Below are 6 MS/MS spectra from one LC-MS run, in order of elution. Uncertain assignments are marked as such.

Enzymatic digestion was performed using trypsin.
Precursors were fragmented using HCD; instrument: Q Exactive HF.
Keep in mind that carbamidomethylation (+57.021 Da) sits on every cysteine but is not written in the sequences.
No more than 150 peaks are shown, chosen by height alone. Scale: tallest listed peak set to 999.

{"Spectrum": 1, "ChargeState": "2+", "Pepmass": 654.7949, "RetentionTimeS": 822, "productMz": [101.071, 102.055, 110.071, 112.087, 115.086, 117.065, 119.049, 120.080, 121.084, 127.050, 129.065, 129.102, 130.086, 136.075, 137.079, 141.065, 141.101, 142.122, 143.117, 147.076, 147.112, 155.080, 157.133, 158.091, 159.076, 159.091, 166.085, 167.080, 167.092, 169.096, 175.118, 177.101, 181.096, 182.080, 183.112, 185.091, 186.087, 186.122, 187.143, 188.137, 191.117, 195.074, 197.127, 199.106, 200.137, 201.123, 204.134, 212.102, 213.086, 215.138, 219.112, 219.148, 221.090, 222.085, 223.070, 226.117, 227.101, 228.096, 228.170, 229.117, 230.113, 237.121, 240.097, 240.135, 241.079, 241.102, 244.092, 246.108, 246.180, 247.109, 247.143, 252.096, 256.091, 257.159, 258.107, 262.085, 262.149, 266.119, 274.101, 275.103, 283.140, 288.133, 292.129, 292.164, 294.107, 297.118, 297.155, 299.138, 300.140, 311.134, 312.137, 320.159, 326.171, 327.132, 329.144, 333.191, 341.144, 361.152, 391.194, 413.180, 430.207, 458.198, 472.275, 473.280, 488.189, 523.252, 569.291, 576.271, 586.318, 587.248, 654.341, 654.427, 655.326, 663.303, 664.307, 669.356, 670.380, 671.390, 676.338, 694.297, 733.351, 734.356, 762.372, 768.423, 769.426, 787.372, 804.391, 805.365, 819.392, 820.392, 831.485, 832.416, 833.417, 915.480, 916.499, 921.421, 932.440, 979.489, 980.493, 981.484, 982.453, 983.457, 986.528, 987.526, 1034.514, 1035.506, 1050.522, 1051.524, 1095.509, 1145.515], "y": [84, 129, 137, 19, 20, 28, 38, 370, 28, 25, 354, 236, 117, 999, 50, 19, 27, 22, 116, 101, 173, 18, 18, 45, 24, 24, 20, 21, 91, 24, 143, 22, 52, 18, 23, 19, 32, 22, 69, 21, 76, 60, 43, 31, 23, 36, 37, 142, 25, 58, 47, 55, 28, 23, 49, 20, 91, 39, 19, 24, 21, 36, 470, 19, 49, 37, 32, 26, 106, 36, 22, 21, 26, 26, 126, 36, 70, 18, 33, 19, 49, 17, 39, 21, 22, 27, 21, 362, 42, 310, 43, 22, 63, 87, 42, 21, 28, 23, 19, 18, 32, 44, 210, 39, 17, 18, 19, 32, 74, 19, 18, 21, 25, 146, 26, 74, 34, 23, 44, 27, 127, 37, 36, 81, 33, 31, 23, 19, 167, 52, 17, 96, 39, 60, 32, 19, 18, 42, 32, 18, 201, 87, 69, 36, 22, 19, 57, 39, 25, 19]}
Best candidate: YYYGVSANESR (very high, 99%)
Formula: C58H81N15O20 | Error: -2.3 ppm | Intensity explained: 28% | Bonds covered: 9 of 10 | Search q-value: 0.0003 | Order not shown by the fragments: A7-N8
Identified fragments: E immonium = 102.055, R-NH3 immonium = 112.087, Y immonium = 136.075, Y immonium isotope = 137.079, y1-NH3 = 158.091, y1 = 175.118, y2 = 262.149, a2 = 299.138, a2 isotope = 300.140, int YGV = 320.159, b2 = 327.132, y3 = 391.194, y5 = 576.271, y6 = 663.303, y6 isotope = 664.307, y7 = 762.372, y8 = 819.392, y8 isotope = 820.392, y9 = 982.453, y9 isotope = 983.457, y10 = 1145.515

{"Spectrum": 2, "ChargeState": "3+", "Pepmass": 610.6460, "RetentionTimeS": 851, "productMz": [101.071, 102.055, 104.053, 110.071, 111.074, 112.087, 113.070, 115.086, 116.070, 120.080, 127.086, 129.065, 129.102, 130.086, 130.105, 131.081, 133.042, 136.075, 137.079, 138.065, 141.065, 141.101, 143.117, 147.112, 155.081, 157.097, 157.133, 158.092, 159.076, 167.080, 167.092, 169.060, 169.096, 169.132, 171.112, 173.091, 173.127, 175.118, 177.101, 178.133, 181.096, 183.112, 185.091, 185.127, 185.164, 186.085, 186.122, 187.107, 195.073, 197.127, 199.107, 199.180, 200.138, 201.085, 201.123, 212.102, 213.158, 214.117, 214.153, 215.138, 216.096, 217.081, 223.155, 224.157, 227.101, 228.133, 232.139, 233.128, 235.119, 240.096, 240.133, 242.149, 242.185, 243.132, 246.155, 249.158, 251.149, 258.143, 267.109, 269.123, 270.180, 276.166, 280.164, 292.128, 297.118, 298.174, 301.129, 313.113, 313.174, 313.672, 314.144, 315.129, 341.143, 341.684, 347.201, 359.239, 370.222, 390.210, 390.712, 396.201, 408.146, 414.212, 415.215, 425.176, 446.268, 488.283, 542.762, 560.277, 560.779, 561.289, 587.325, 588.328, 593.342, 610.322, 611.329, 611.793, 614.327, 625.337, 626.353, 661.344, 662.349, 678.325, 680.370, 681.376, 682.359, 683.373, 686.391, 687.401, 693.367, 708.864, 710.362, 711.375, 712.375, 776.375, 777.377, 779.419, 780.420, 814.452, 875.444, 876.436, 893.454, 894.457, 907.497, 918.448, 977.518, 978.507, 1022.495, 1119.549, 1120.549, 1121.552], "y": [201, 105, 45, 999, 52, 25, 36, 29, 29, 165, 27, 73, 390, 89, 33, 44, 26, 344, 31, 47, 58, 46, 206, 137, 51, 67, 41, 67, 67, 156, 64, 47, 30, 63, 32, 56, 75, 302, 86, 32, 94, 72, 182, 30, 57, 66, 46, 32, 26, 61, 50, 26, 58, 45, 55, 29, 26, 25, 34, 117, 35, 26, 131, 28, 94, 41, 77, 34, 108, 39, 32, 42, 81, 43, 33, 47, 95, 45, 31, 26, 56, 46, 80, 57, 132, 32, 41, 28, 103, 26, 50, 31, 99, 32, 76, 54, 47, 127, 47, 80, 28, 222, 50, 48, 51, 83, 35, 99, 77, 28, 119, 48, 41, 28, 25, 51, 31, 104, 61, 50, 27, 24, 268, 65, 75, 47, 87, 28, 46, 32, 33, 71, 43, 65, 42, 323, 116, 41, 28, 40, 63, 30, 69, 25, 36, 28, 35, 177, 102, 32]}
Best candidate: LYHPSLPENPGHEIAR (very high, 99%)
Formula: C82H124N24O24 | Error: -3.2 ppm | Intensity explained: 40% | Bonds covered: 11 of 15 | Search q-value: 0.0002 | Order not shown by the fragments: L1-H3, P4-L6
Identified fragments: E immonium = 102.055, H immonium = 110.071, H immonium isotope = 111.074, R-NH3 immonium = 112.087, Y immonium = 136.075, Y immonium isotope = 137.079, y1-NH3 = 158.092, y1 = 175.118, y2 = 246.155, a2 = 249.158, int NPG = 269.123, int PSL-H2O = 280.164, int PSL = 298.174, y5++ = 313.174, int PEN = 341.143, y6++ = 341.684, y3 = 359.239, y7++ = 390.210, y7++ isotope = 390.712, b3-H2O = 396.201, b3 = 414.212, b3 isotope = 415.215, y4 = 488.283, y10++ = 560.277, y10++ isotope = 560.779, y5 = 625.337, y6 = 682.359, b6-H2O = 693.367, y13++ = 708.864, b6 = 711.375, b6 isotope = 712.375, y7 = 779.419, y7 isotope = 780.420, y8-H2O = 875.444, y8-NH3 = 876.436, y8 = 893.454, y8 isotope = 894.457, y9 = 1022.495, y10 = 1119.549, y10 isotope = 1120.549, y10 2nd isotope = 1121.552

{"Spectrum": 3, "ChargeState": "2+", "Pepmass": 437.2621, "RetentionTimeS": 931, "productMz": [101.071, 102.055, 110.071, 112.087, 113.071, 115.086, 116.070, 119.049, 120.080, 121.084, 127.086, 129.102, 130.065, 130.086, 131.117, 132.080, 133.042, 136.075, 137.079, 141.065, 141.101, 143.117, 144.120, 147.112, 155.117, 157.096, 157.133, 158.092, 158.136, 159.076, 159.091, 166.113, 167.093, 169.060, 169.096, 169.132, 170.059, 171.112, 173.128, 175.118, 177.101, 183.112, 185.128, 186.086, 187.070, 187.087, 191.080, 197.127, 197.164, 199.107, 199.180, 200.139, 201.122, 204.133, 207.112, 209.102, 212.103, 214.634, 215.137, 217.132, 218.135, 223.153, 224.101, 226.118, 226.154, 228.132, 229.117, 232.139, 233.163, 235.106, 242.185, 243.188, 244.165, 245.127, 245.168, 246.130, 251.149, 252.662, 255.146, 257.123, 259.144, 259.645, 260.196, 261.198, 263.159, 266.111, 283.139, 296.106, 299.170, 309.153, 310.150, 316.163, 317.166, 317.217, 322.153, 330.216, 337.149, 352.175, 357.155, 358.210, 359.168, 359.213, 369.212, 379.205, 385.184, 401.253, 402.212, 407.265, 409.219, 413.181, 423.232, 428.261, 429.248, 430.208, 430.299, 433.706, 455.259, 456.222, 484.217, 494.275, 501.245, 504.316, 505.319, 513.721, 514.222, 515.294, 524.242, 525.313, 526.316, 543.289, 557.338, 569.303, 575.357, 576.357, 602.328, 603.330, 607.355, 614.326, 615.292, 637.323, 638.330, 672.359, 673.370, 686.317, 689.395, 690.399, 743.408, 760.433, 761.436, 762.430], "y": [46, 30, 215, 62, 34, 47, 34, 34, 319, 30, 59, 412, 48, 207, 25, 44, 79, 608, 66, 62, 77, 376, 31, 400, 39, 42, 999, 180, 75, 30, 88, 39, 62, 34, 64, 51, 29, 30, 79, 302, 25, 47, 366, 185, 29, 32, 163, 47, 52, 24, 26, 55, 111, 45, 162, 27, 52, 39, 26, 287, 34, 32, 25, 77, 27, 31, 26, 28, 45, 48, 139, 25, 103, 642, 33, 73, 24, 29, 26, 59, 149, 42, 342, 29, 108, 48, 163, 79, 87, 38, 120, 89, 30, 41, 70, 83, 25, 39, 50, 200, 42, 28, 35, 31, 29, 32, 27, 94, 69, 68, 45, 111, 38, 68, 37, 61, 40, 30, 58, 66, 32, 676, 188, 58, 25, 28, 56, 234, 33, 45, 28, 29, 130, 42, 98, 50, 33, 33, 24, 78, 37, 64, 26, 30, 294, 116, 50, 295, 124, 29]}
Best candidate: LANAPFIK (moderate, 65%); alternatively LANAPFLK (very low, 35%)
Identified fragments for the leading candidate: F immonium = 120.080, F immonium isotope = 121.084, y1-H2O = 129.102, y1-NH3 = 130.086, y1 = 147.112, a2 = 157.133, a2 isotope = 158.136, b2 = 185.128, y2-H2O = 242.185, y2-H2O isotope = 243.188, y4++ = 252.662, int ANA = 257.123, y2 = 260.196, y2 isotope = 261.198, int NAP = 283.139, b3 = 299.170, int APF = 316.163, int APF isotope = 317.166, int PFI = 358.210, int PFI isotope = 359.213, y3 = 407.265, int APFI = 429.248, int NAPF = 430.208, y4 = 504.316, y4 isotope = 505.319, y5 = 575.357, y5 isotope = 576.357, b6 = 614.326, y6 = 689.395, y6 isotope = 690.399, y7-NH3 = 743.408, y7 = 760.433, y7 isotope = 761.436

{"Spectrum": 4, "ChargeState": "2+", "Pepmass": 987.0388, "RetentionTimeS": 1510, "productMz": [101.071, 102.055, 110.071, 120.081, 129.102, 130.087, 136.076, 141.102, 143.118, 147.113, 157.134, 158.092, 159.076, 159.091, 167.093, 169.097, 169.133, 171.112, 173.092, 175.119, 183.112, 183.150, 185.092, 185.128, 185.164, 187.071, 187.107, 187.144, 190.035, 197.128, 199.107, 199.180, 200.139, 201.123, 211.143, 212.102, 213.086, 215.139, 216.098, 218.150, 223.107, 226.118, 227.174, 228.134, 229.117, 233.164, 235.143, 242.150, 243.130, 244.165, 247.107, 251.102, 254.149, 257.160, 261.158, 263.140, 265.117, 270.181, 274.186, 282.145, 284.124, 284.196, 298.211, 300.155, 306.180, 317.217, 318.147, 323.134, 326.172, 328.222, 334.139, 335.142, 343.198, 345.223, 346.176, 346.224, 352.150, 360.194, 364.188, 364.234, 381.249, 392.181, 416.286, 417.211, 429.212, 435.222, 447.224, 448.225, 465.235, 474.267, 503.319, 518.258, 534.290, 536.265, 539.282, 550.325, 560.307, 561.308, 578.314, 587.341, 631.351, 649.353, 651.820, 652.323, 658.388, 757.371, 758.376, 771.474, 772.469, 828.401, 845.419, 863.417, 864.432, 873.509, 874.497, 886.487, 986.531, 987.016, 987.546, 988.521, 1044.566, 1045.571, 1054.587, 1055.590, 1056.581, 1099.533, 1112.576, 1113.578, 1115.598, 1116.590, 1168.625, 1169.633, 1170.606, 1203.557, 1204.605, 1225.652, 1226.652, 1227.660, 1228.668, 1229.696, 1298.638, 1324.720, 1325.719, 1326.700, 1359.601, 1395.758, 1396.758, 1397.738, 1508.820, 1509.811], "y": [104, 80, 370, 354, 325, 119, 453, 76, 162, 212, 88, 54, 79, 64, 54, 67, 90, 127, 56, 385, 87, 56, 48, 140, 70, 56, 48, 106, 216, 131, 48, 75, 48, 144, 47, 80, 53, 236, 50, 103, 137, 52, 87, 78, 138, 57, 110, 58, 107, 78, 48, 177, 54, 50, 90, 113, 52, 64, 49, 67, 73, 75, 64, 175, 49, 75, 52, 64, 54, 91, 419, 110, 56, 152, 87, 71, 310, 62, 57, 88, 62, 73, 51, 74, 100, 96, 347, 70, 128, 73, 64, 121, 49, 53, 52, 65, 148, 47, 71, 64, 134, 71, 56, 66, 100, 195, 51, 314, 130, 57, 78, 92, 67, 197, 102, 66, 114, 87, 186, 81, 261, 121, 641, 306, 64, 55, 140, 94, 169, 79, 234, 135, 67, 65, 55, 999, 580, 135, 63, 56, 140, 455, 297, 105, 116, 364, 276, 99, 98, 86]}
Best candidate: SYTLLAVGNPADLAIEAVR (very high, 99%)
Formula: C88H145N23O28 | Error: +0.1 ppm | Intensity explained: 58% | Bonds covered: 16 of 18 | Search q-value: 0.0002 | Order not shown by the fragments: S1-Y2, P10-A11
Identified fragments: E immonium = 102.055, Y immonium = 136.076, int PA-CO = 141.102, int AV-CO = 143.118, int LA-CO = 157.134, y1-NH3 = 158.092, int AD-CO = 159.076, int PA = 169.097, int AV = 171.112, y1 = 175.119, int LA = 185.128, int AD = 187.071, int TL-CO = 187.144, int TL-H2O = 197.128, int LL-CO = 199.180, int DL-CO = 201.123, int NP = 212.102, int TL = 215.139, a2 = 223.107, int LL = 227.174, int AVG = 228.134, int DL = 229.117, int YT-H2O = 247.107, b2 = 251.102, y2-NH3 = 257.160, int YT = 265.117, y2 = 274.186, int PAD = 284.124, int LAV = 284.196, int LLA = 298.211, int ADL = 300.155, int TLL = 328.222, b3-H2O = 334.139, b3-H2O isotope = 335.142, y3 = 345.223, y3 isotope = 346.224, b3 = 352.150, b4-H2O = 447.224, b4-H2O isotope = 448.225, b4 = 465.235, y4 = 474.267, a5 = 550.325, b5-H2O = 560.307, b5-H2O isotope = 561.308, b5 = 578.314, y5 = 587.341, b6-H2O = 631.351, b6 = 649.353, y6 = 658.388, y7 = 771.474, y8 = 886.487, y10 = 1054.587, y10 isotope = 1055.590, y11 = 1168.625, y11 isotope = 1169.633, y12 = 1225.652, y12 isotope = 1226.652, y12 2nd isotope = 1227.660, y12 3rd isotope = 1228.668, y13 = 1324.720, y13 isotope = 1325.719, y14 = 1395.758, y14 isotope = 1396.758, y15 = 1508.820, y15 isotope = 1509.811

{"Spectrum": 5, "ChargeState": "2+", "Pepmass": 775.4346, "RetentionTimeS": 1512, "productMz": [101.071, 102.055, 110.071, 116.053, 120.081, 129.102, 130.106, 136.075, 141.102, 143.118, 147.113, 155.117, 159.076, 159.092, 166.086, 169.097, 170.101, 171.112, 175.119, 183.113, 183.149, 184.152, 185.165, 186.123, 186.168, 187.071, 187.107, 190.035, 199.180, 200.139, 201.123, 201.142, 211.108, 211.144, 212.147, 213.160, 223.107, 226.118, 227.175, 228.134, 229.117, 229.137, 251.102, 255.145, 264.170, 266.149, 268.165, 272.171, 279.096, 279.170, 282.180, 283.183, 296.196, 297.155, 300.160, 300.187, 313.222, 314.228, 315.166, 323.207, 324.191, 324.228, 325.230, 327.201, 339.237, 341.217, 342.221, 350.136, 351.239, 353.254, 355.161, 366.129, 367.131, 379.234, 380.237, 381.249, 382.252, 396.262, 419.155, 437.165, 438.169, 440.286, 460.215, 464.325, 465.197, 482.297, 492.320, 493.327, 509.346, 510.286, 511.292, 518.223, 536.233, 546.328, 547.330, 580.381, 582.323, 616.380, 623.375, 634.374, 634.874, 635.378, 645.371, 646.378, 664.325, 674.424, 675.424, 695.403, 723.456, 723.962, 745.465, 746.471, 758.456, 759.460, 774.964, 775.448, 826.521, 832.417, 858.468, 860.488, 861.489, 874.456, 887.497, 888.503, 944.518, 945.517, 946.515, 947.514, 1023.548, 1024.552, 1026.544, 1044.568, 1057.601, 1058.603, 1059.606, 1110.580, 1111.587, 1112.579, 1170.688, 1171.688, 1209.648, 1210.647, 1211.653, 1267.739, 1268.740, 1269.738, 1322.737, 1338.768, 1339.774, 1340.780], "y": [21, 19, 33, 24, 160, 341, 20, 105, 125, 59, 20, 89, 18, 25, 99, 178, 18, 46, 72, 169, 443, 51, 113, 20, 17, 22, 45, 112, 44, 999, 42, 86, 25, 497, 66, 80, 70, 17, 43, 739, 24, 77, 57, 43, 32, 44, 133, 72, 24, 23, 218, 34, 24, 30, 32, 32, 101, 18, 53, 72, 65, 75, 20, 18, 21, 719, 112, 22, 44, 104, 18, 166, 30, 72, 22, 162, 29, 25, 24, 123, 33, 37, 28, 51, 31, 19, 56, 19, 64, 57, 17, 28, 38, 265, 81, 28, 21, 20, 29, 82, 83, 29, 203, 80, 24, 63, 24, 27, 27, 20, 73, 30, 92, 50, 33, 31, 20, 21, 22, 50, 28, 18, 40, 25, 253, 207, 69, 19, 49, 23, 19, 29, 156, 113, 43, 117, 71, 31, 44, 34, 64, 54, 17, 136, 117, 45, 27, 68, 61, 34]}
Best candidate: NLLVSYDAKPLGLF (very high, 99%)
Formula: C74H116N16O20 | Error: -0.3 ppm | Intensity explained: 44% | Bonds covered: 10 of 13 | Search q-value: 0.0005 | Order not shown by the fragments: N1-L2, P10-G12
Identified fragments: F immonium = 120.081, Y immonium = 136.075, y1 = 166.086, a2 = 200.139, a2 isotope = 201.142, b2-NH3 = 211.108, b2 = 228.134, b2 isotope = 229.137, int PLG = 268.165, y2 = 279.170, a3 = 313.222, a3 isotope = 314.228, int DAK = 315.166, b3-H2O = 323.207, b3-NH3 = 324.191, int KPL = 339.237, b3 = 341.217, b3 isotope = 342.221, int YDA = 350.136, int SYD = 366.129, int SYD isotope = 367.131, int PLGL = 381.249, int PLGL isotope = 382.252, int KPLG = 396.262, int SYDA = 437.165, int SYDA isotope = 438.169, b4 = 440.286, int VSYD = 465.197, b5-NH3 = 510.286, b5-NH3 isotope = 511.292, y5 = 546.328, y5 isotope = 547.330, y6 = 674.424, y6 isotope = 675.424, y7 = 745.465, y7 isotope = 746.471, y8 = 860.488, y8 isotope = 861.489, y9 = 1023.548, y9 isotope = 1024.552, y10 = 1110.580, y10 isotope = 1111.587, y11 = 1209.648, y11 isotope = 1210.647, y11 2nd isotope = 1211.653, y12 = 1322.737

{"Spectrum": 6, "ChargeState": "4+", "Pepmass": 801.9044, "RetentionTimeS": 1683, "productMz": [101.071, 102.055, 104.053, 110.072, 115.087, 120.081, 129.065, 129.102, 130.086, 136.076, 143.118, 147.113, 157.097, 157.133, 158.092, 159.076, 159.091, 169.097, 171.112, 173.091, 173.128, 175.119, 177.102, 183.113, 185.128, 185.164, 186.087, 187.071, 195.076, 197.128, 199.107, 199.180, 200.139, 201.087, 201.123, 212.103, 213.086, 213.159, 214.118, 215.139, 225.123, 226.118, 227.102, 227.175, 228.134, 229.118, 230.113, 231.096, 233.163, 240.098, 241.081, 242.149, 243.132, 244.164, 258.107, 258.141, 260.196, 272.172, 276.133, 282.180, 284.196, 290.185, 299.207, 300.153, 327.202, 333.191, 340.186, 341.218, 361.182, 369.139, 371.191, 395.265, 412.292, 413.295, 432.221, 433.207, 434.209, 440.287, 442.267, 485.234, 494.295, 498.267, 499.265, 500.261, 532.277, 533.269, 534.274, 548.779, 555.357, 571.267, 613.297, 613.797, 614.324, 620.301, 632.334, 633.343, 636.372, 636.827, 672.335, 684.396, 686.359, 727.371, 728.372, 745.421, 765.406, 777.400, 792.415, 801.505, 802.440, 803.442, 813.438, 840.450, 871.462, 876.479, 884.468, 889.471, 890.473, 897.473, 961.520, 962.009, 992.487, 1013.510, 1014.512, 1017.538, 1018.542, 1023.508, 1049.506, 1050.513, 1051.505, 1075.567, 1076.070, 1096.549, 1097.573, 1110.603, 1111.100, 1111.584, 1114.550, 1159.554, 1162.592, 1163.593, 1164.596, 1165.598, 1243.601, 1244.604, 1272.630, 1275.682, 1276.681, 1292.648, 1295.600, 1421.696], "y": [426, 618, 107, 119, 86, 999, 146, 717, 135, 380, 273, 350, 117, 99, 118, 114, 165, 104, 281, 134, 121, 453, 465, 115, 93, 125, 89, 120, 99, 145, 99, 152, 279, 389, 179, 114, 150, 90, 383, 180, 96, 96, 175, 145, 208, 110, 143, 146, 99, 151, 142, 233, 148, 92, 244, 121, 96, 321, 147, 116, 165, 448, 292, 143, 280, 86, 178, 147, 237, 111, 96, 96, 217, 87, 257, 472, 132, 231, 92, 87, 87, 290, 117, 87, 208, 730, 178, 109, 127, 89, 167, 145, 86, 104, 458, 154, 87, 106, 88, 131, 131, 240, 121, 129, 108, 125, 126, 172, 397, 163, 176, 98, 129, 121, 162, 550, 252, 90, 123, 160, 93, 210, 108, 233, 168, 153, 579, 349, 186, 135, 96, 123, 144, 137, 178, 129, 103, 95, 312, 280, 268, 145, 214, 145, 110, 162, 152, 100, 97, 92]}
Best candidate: KAEIIEEAETEVAEIQEQFQSGLVTAGER (very high, 99%)
Formula: C137H222N36O52 | Error: +1.6 ppm | Intensity explained: 34% | Bonds covered: 19 of 28 | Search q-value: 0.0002 | Order not shown by the fragments: K1-A2, E3-I4, V12-Q16, Q18-F19, S21-G22, G27-E28
Identified fragments: Q immonium = 101.071, E immonium = 102.055, F immonium = 120.081, y1-NH3 = 158.092, y1 = 175.119, b2-NH3 = 183.113, b2 = 200.139, int TAG-H2O = 212.103, int TAG = 230.113, int AGE-H2O = 240.098, int AGE = 258.107, int EVA = 300.153, y3 = 361.182, int EIQ = 371.191, y4 = 432.221, b4 = 442.267, y10-H2O++ = 500.261, y5 = 533.269, y5 isotope = 534.274, b10-H2O++ = 548.779, b5 = 555.357, b11-H2O++ = 613.297, b11-H2O++ isotope = 613.797, y6-H2O = 614.324, y6 = 632.334, y6 isotope = 633.343, b6 = 684.396, y7 = 745.421, b7 = 813.438, y9-H2O = 871.462, b8 = 884.468, y9 = 889.471, y9 isotope = 890.473, b9 = 1013.510, b9 isotope = 1014.512, y10 = 1017.538, y10 isotope = 1018.542, y20++ = 1096.549, b10 = 1114.550, b11 = 1243.601, b11 isotope = 1244.604, y12 = 1292.648, y13 = 1421.696